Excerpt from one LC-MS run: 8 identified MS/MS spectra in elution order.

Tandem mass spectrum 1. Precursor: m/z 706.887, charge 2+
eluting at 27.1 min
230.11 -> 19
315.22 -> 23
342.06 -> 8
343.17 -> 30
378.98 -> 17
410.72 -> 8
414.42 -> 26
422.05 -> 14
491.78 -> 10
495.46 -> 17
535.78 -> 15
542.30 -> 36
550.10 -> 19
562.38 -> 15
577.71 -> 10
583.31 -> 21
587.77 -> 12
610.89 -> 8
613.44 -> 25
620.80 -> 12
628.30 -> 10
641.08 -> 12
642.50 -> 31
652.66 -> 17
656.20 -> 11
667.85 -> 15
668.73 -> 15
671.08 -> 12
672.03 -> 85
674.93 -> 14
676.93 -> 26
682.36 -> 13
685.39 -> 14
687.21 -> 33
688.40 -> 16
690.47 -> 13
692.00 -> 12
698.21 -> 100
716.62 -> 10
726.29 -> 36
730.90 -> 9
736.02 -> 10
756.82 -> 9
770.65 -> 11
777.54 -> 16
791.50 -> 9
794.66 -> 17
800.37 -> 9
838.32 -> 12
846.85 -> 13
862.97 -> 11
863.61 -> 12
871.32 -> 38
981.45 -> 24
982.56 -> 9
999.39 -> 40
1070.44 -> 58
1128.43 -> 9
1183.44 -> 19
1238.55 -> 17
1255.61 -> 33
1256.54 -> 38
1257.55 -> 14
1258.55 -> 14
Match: (tmt)-LAQALHQC(cam)SR
Assignment confidence: 0.99
Explained intensity: 39% | Stretches of unproven order: C8-S9
Fragment matches: [(698.21, "parent-18^2"), (1070.44, "y9"), (999.39, "y8"), (871.32, "y7"), (726.29, "b5"), (542.30, "b3"), (687.21, "y5"), (343.17, "b1"), (613.44, "b4"), (315.22, "a1"), (550.10, "y4"), (1238.55, "b9"), (688.40, "y5 M+1"), (535.78, "y9^2"), (422.05, "y3"), (800.37, "y6")]

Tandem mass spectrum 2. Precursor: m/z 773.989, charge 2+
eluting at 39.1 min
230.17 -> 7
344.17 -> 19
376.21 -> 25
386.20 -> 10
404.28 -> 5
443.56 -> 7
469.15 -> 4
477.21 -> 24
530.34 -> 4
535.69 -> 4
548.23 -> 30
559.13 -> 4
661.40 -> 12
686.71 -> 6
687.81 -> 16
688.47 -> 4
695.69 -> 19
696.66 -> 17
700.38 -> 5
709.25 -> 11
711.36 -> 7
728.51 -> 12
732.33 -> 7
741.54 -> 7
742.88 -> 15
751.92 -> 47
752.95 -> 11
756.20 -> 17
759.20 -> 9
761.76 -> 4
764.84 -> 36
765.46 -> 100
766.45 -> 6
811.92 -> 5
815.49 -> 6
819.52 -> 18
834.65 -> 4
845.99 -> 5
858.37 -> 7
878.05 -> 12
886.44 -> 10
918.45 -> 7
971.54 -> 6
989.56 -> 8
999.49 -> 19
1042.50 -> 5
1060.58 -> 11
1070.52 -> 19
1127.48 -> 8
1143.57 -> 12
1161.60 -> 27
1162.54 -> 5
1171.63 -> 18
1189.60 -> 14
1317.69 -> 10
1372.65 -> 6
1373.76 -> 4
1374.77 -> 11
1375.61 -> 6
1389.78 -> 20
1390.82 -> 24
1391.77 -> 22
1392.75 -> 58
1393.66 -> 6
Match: (tmt)-RTAAVSAIATK(tmt)
Assignment confidence: 0.99
Explained intensity: 38% | Stretches of unproven order: none
Fragment matches: [(764.84, "parent-18^2"), (548.23, "y3"), (1161.60, "y10"), (376.21, "y1"), (477.21, "y2"), (999.49, "b8"), (1070.52, "b9"), (819.52, "y6"), (1171.63, "b10"), (1143.57, "y10-18"), (728.51, "b5"), (661.40, "y4"), (1060.58, "y9"), (886.44, "b7"), (386.20, "b1"), (989.56, "y8"), (732.33, "y5"), (918.45, "y7"), (711.36, "b5-17"), (858.37, "a7"), (815.49, "b6"), (1162.54, "y10 M+1"), (700.38, "a5"), (469.15, "b2-18")]

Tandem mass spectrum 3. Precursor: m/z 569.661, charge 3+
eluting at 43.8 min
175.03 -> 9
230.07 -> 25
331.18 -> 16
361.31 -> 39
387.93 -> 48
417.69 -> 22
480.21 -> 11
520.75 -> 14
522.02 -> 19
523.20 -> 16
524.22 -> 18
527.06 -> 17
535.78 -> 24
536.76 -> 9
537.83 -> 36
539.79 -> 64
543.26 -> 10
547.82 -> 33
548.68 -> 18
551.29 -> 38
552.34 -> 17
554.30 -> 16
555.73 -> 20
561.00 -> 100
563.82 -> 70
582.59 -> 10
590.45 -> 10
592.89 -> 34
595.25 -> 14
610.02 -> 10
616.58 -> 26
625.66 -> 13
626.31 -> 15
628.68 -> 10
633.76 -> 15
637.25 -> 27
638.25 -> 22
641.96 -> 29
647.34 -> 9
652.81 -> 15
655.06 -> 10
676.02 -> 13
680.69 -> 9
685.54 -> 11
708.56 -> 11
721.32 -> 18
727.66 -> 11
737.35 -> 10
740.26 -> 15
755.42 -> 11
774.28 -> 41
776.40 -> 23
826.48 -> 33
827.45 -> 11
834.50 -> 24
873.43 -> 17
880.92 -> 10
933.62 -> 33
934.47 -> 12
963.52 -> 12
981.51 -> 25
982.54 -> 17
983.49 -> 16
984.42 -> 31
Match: (tmt)-HLAIGLVHNGQYR
Assignment confidence: 0.99
Explained intensity: 37% | Stretches of unproven order: H1-L2, I4-G5, G10-Q11
Fragment matches: [(563.82, "parent-18^3"), (387.93, "y6^2"), (774.28, "y6"), (361.31, "b5^2"), (551.29, "b3"), (592.89, "b9^2"), (933.62, "b7"), (637.25, "y5"), (535.78, "b8^2"), (834.50, "b6"), (417.69, "b6^2"), (721.32, "b5"), (873.43, "y7"), (552.34, "b3 M+1"), (523.20, "y4"), (934.47, "b7 M+1"), (480.21, "b2"), (685.54, "b11^2"), (175.03, "y1")]

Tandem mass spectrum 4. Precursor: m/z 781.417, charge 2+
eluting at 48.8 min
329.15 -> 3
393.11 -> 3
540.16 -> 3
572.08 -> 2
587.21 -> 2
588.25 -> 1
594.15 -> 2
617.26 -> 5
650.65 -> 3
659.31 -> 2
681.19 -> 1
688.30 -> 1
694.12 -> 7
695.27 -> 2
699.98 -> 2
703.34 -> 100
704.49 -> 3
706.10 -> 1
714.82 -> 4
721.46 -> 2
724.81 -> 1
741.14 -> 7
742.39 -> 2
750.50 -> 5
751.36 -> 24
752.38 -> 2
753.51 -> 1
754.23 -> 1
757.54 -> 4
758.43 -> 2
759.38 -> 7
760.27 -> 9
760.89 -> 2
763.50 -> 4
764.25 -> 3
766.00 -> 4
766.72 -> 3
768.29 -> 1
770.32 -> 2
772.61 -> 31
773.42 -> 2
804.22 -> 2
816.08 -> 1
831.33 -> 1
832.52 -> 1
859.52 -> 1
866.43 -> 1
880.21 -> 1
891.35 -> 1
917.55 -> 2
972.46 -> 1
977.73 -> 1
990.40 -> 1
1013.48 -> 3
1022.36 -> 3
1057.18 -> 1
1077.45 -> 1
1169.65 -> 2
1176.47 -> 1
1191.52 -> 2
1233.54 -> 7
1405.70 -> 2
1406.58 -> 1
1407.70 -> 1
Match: (tmt)-YFYTSVSRPGR
Assignment confidence: 0.99
Explained intensity: 53% | Stretches of unproven order: S5-R8, P9-R11
Fragment matches: [(703.34, "b3"), (772.61, "parent-18^2"), (1233.54, "b8"), (617.26, "b8^2"), (704.49, "b3 M+1"), (329.15, "y3"), (540.16, "b2"), (393.11, "b1"), (1022.36, "y9"), (804.22, "b4"), (1169.65, "y10")]

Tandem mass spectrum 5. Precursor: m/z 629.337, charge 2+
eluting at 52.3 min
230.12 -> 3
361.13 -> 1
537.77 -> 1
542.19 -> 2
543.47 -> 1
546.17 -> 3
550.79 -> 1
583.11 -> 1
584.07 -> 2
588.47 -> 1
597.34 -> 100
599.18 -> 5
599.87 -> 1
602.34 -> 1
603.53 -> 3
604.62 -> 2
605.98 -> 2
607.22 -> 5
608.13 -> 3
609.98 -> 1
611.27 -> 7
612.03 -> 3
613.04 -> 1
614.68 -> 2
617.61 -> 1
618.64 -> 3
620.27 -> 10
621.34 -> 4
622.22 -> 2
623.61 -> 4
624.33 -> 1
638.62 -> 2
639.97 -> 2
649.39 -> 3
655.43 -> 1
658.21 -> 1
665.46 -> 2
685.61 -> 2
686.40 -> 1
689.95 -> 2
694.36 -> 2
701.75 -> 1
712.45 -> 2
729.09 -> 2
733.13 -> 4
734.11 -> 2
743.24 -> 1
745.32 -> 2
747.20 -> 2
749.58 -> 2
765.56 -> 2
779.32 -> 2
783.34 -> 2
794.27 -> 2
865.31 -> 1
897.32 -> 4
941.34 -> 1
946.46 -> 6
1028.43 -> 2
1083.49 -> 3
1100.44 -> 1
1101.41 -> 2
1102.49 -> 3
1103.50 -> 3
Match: (tmt)-SFFTAYHR
Assignment confidence: 0.90
Explained intensity: 14% | Stretches of unproven order: S1-F3
Fragment matches: [(620.27, "parent-18^2"), (611.27, "b3"), (946.46, "b6"), (1083.49, "b7"), (546.17, "y4"), (712.45, "b4"), (694.36, "b4-18"), (783.34, "b5")]

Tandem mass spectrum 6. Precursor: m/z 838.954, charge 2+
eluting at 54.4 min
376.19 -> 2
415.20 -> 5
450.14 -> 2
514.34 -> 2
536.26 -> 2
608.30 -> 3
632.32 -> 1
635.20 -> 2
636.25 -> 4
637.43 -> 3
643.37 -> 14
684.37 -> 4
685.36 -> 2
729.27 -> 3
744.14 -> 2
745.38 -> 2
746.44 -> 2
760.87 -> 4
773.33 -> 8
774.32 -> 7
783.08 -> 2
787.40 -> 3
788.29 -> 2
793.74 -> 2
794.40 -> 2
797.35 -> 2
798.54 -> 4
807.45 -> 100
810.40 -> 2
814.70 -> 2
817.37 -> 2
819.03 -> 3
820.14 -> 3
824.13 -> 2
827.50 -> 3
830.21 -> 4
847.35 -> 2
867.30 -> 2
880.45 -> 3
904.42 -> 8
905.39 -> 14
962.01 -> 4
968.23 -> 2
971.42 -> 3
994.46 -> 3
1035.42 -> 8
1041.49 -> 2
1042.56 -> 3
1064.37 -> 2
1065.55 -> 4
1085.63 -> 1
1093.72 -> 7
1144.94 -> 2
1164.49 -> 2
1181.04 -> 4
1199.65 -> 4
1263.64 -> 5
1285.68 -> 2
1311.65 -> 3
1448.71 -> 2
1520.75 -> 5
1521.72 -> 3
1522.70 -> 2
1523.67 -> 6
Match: (tmt)-YGWHPATVC(cam)K(tmt)
Assignment confidence: 0.99
Explained intensity: 41% | Stretches of unproven order: Y1-W3, A6-T7
Fragment matches: [(807.45, "y5"), (904.42, "y6"), (773.33, "b4"), (636.25, "b3"), (1042.56, "b7"), (608.30, "a3"), (1041.49, "y7"), (536.26, "y2"), (376.19, "y1")]

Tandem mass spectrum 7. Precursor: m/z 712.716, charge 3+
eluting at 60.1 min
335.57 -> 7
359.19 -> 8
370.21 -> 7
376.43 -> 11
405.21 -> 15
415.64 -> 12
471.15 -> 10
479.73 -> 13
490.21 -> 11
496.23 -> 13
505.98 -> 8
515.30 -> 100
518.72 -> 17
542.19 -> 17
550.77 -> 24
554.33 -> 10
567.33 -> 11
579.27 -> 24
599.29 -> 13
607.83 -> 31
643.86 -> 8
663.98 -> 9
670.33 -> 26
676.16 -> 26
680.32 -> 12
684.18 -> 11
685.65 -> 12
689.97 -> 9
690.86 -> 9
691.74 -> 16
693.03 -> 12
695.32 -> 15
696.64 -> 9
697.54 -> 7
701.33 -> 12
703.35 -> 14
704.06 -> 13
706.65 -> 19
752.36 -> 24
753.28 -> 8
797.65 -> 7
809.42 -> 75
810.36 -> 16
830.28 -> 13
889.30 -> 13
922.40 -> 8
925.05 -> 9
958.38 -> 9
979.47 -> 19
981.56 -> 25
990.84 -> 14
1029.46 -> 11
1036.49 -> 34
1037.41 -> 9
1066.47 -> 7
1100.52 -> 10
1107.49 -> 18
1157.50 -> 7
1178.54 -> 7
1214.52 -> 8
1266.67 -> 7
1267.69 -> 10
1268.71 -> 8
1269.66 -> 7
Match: (tmt)-LAGAQC(cam)QAAGGLGGGAAHALR
Assignment confidence: 0.99
Explained intensity: 69% | Stretches of unproven order: L1-G3, G15-A16
Fragment matches: [(515.30, "b8^2"), (809.42, "y9"), (1036.49, "y12"), (607.83, "b11^2"), (670.33, "b5"), (981.56, "b20^2"), (579.27, "b10^2"), (752.36, "y8"), (706.65, "parent-18^3"), (979.47, "y11"), (1107.49, "y13"), (542.19, "b4"), (518.72, "y12^2"), (810.36, "y9 M+1"), (405.21, "y9^2"), (695.32, "y7"), (496.23, "y4"), (889.30, "b18^2"), (830.28, "b6"), (693.03, "b13^2"), (567.33, "y5"), (1029.46, "b8"), (490.21, "y11^2"), (471.15, "b3"), (1100.52, "b9"), (554.33, "y13^2"), (925.05, "b19^2"), (1037.41, "y12 M+1"), (958.38, "b7"), (1214.52, "b11"), (922.40, "y10"), (359.19, "y3"), (753.28, "y8 M+1"), (1157.50, "b10"), (335.57, "b5^2"), (797.65, "y17^2"), (1178.54, "y14")]

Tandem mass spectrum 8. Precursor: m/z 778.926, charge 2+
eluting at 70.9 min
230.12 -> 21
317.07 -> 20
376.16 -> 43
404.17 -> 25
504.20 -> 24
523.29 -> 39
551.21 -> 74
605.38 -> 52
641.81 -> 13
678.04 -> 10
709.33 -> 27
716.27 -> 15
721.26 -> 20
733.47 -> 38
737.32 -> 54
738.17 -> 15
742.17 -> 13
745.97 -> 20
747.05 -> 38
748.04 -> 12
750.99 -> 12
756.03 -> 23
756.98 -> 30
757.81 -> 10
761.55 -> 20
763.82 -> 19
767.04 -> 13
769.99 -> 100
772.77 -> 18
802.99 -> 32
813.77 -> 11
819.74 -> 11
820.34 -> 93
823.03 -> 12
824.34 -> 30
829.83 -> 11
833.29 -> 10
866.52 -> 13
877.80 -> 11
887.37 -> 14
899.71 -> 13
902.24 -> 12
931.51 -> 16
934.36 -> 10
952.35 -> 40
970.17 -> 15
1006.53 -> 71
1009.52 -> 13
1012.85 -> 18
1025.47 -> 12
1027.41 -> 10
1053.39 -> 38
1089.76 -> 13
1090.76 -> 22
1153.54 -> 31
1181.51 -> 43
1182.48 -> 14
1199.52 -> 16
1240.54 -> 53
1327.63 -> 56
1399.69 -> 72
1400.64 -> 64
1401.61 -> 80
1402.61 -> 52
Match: (tmt)-SSFWSQTQK(tmt)
Assignment confidence: 0.99
Explained intensity: 51% | Stretches of unproven order: none
Fragment matches: [(769.99, "parent-18^2"), (820.34, "y5"), (551.21, "b3"), (1006.53, "y6"), (737.32, "b4"), (1240.54, "y8"), (605.38, "y3"), (376.16, "y1 or a2"), (1181.51, "b8"), (952.35, "b6"), (523.29, "a3"), (733.47, "y4"), (1053.39, "b7"), (1153.54, "y7"), (824.34, "b5"), (709.33, "a4"), (404.17, "b2"), (504.20, "y2"), (317.07, "b1"), (738.17, "b4 M+1"), (1182.48, "b8 M+1"), (1025.47, "a7"), (934.36, "b6-18")]

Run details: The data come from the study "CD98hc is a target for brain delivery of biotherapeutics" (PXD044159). The sample was prepared from Homo sapiens. Brain capillaries lysed in DDM buffer, sonicated, reduced/alkylated, TCA-precipitated, LysC/trypsin digested, TMT 10-plex labelled, pooled, high-pH reversed-phase fractionated into 8 fractions; LC-MS2/MS3 on Orbitrap Fusion. The protease used was trypsin. The measurements used Orbitrap Fusion as the mass spectrometer and CID for fragmentation. Fragment m/z values are accurate only to about 0.5.